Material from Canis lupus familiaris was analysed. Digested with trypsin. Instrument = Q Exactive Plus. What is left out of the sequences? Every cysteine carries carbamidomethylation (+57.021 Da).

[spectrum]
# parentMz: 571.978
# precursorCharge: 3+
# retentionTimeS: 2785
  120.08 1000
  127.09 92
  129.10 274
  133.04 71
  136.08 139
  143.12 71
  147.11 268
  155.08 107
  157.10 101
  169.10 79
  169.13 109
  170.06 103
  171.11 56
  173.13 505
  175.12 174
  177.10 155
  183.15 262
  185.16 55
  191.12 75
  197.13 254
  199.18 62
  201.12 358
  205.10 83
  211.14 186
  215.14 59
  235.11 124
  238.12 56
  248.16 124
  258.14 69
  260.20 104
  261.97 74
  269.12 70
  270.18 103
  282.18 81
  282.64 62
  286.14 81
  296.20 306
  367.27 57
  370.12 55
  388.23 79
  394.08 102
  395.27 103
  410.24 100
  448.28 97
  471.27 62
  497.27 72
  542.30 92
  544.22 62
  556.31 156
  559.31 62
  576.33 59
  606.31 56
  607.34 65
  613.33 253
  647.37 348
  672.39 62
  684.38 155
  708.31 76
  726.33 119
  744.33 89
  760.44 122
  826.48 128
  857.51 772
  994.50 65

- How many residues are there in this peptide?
  17 residues in total.

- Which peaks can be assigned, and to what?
  147.11 y1 +K; 248.16 y2 +T; 448.28 y4 +SI; 576.33 y5 +Q; 647.37 y6 +A; 857.51 y8 +PL; 201.12 b2 +SL; 258.14 b3 +G; 744.33 b8; 129.10 y1-H2O; 559.31 y5-NH3; 726.33 b8-H2O; 173.13 a2; 282.18 ALP internal; 395.27 ALPL internal; 410.24 PLAQ internal; 497.27 PLAQS internal; 133.04 immonium C(cam)

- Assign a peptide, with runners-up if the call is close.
  1. SLGPGTCALPLAQSITK	99%

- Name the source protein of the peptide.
  Latent-transforming growth factor beta-binding protein 2 (A0A8C0P704), residues 664 to 680; the same sequence is also encoded elsewhere (other genes: 11).